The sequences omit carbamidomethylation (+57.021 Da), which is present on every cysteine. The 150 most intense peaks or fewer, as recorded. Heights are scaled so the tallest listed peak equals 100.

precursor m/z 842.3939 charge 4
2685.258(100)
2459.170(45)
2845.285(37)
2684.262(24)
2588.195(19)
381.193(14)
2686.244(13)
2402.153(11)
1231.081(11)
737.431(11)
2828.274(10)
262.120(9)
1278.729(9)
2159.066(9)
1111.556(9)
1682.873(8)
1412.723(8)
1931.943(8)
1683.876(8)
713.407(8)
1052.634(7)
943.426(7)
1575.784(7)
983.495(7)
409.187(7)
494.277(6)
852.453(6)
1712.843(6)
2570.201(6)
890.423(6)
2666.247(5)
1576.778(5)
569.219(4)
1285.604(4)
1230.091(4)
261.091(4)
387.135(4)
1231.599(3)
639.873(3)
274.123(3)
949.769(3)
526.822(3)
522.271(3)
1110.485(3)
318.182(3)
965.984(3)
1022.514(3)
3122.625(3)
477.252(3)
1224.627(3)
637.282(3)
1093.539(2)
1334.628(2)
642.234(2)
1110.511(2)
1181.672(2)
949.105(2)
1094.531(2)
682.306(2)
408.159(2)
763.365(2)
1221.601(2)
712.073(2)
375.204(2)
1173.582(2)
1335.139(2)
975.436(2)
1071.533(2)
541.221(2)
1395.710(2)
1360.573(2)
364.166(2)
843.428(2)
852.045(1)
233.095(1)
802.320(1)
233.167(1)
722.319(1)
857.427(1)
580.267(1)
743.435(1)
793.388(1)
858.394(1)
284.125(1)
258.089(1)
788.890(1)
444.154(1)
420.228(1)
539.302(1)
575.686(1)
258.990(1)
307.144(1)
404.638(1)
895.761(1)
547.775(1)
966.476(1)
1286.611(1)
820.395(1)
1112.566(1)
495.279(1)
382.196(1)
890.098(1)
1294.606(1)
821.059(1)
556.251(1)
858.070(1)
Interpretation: GFGFICPEGGGEDIFAHYSTIQMDGYRTLK, probability 0.99
Modified residues: only the fixed ones
Chemical formula: C151H220N38O46S2
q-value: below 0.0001
Assigned peaks: 737.43 y6, 852.45 y7, 983.50 y8, 1111.56 y9, 1224.63 y10, 1412.72 y12, 1575.78 y13, 1712.84 y14, 965.98 y16^2+, 1022.51 y17^2+, 2159.07 y18, 763.37 y19^3+, 2402.15 y21, 2459.17 y22, 1230.09 y22^2+, 820.40 y22^3+, 2588.20 y23, 1294.61 y23^2+, 2685.26 y24, 895.76 y24^3+, 2845.29 y25, 949.11 y25^3+, 262.12 b3, 409.19 b4, 522.27 b5, 682.31 b6, 1093.54 y9-H2O, 547.78 y9-NH3^2+, 1395.71 y12-NH3, 1071.53 y18-NH3^2+, 2570.20 y23-H2O, 1285.60 y23-H2O^2+, 1334.63 y24-NH3^2+, 2828.27 y25-NH3, 381.19 a4, 494.28 a5, 258.09 int(CP), 274.12 int(IC), 284.13 int(PEG), 318.18 int(GFI), 387.14 int(CPE), 444.15 int(CPEG), 382.20 a4 isotope, 495.28 a5 isotope, 1112.57 y9 isotope, 1335.14 y24-NH3^2+ isotope, 1576.78 y13 isotope, 2686.24 y24 isotope

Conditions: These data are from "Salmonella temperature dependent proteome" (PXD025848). This one is from Salmonella enterica subsp. enterica serovar Typhimurium str. 14028S. The proteins had been digested by trypsin. Analysis was carried out on Q Exactive.